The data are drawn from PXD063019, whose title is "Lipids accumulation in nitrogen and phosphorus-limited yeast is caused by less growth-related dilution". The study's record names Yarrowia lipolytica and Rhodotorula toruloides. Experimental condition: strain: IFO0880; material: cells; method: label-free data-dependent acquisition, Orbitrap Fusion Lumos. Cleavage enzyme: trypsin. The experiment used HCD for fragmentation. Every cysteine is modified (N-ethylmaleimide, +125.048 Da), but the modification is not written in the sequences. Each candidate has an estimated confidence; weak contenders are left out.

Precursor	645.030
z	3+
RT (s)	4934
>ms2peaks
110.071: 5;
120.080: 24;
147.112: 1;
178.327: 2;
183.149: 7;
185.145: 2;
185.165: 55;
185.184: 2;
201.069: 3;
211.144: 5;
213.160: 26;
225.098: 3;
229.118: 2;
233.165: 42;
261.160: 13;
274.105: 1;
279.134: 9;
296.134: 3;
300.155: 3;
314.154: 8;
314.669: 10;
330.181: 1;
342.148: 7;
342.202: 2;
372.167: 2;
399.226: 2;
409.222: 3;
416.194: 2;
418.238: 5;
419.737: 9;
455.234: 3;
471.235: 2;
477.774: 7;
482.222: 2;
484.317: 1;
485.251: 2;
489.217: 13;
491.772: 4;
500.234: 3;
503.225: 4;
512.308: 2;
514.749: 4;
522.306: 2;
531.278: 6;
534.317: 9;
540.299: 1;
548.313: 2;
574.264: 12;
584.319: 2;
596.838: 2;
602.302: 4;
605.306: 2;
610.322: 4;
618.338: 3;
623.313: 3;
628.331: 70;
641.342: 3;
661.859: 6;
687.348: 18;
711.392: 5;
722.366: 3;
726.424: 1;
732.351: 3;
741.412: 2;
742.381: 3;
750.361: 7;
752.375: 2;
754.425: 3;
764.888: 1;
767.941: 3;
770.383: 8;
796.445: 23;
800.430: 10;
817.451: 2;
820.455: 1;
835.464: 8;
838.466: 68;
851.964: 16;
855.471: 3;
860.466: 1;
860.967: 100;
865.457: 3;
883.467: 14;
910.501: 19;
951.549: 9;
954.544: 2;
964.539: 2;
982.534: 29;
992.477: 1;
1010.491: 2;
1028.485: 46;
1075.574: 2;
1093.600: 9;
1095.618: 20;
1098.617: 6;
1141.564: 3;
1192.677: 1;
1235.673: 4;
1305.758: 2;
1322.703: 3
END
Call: LVEGLVSHFIPLPPASEK (high, 99%)
Matched intensity: 71%
Bonds covered: 14 of 17
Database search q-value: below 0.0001
Annotated peaks:
mz,ion
110.07,imm. H
120.08,imm. F
147.11,y1
183.15,IP-CO internal
185.17,a2
211.14,IP internal
213.16,b2
225.10,SH internal
229.12,VE internal
233.17,FI-CO internal
261.16,FI internal
300.16,EGL internal
314.67,y6++
342.20,b3
372.17,SHF internal
399.23,b4
418.24,b8++
419.74,y8++
471.24,VSHF internal
482.22,PPASE internal
485.25,SHFI internal
491.77,b9++
512.31,b5
531.28,y5
548.31,b10++
596.84,b11++
610.32,y6-H2O
618.34,y11++
628.33,y6
661.86,y12++
711.39,y13++
741.41,y7
767.94,y14++
796.45,y15++
817.45,b8-H2O
820.46,y8-H2O
835.46,b8
838.47,y8
851.96,y16-H2O++
860.97,y16++
910.50,y17++
951.55,y9
954.54,a9
982.53,b9
1095.62,b10
1098.62,y10
1192.68,b11
1235.67,y11
1305.76,b12
1322.70,y12